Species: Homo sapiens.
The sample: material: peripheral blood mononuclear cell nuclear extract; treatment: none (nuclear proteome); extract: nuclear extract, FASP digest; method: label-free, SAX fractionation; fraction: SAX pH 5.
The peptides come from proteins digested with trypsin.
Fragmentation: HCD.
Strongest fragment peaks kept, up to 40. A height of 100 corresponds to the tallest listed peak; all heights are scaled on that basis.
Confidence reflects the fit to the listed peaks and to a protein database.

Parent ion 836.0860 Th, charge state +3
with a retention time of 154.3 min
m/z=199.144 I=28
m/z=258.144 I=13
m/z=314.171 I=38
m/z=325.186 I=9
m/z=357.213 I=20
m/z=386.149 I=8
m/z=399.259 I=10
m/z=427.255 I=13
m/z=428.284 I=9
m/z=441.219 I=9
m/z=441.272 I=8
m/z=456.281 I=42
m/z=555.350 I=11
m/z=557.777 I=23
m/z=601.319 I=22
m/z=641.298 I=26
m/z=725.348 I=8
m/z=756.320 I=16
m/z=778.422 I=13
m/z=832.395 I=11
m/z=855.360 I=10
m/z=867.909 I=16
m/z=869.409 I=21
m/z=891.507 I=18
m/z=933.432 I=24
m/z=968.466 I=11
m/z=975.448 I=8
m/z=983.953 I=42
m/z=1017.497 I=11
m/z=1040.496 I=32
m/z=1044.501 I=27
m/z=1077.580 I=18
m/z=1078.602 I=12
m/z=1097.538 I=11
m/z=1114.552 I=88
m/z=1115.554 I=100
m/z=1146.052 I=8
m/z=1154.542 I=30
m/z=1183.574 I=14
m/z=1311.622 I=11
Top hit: VVDLLTMASQHQNTVLDAEHER
P(correct): 99%
Mods: none
Bond coverage: 13 of 21
Protein match: E3 ubiquitin-protein ligase UBR3 (UBR3, Q6ZT12)
Position in protein: 738-759
Observed mass: 2505.236 Da
Order not shown by the fragments: S9-H11, N13-V15, A18-E19, H20-R22
Interpreted peaks:
| m/z | ion |
|---|---|
| 199.144 | b2 |
| 314.171 | b3 |
| 399.259 | a4 |
| 427.255 | b4 |
| 441.219 | y3 |
| 441.272 | int. VDLL |
| 641.298 | y5 |
| 756.320 | y6 |
| 832.395 | y14++ |
| 867.909 | y15++ |
| 869.409 | y7 |
| 933.432 | y16++ |
| 975.448 | y17-NH3++ |
| 983.953 | y17++ |
| 1040.496 | y18++ |
| 1154.542 | y20++ |
| 1183.574 | y10 |
| 1311.622 | y11 |